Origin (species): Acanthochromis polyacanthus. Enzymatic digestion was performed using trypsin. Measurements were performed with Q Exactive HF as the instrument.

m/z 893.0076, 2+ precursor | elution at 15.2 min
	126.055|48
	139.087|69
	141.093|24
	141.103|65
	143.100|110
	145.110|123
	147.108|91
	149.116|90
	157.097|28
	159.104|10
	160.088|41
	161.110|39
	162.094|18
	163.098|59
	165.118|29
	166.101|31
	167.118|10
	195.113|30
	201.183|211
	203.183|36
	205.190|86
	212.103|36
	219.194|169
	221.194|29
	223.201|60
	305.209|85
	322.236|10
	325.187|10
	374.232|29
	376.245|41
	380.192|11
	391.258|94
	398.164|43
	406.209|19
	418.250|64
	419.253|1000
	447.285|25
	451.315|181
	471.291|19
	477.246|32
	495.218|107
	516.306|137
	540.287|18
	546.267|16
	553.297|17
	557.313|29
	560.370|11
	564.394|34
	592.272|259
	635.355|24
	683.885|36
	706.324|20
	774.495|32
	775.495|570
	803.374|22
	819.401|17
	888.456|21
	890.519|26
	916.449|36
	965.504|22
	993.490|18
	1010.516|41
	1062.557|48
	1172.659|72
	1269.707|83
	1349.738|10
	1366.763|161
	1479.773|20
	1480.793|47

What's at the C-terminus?
K, lysine.

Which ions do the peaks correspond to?
PP-CO internal	167.12
PP internal	195.11
PN internal	212.10
tag ion	305.21
PNI internal	325.19
PPNA internal	380.19
a_1	391.26
PNAD internal	398.16
PPPN internal	406.21
b_1	419.25
y_1	451.32
PPPNA internal	477.25
PPNAD internal	495.22
b_2	516.31
y_2	564.39
PPPNAD internal	592.27
y_9²⁺	635.36
y_10²⁺	683.89
y_4	775.50
y_5	890.52
b_7-NH3	993.49
b_7	1010.52
y_8	1172.66
y_9	1269.71
y_10-NH3	1349.74
y_10	1366.76

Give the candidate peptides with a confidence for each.
1. (itraq8)-NPPPNADPNIK(itraq8)	99%

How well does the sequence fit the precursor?
m/z calculated: 893.0094. Resulting error: -2.0 ppm.

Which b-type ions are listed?
b1, b2 and b7.

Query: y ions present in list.
y1, y2, y4, y5, y8, y9 and y10.

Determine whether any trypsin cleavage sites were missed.
No, none.